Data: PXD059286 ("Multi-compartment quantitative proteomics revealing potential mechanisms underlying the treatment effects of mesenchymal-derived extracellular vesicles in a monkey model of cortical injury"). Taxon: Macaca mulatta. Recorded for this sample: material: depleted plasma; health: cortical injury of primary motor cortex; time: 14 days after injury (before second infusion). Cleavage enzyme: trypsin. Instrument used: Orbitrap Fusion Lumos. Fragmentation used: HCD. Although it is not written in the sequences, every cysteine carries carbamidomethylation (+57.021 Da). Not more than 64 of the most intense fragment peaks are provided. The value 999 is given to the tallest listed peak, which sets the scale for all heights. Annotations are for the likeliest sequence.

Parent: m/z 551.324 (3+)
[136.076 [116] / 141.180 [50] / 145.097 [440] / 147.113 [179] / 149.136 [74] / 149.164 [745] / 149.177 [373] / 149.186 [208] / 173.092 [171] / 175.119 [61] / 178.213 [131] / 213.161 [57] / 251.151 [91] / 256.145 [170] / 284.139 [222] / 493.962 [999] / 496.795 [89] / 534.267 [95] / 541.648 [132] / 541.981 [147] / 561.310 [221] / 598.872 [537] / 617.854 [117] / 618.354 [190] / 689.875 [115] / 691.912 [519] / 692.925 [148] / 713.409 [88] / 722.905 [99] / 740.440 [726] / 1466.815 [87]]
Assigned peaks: a2 at 145.097, y1 at 147.113, b2 at 173.092, y12^3 at 493.962, y10^2 at 598.872, y11^2 at 691.912, y12^2 at 740.440
Best match: TAPWITRIPQELVK
Reliability: high
Runners-up: none close
Modified residues: none
Theoretical neutral mass: 1650.9457 Da
Measured neutral mass: 1650.950 Da
Residues the ladder does not order: T1-A2, I5-V13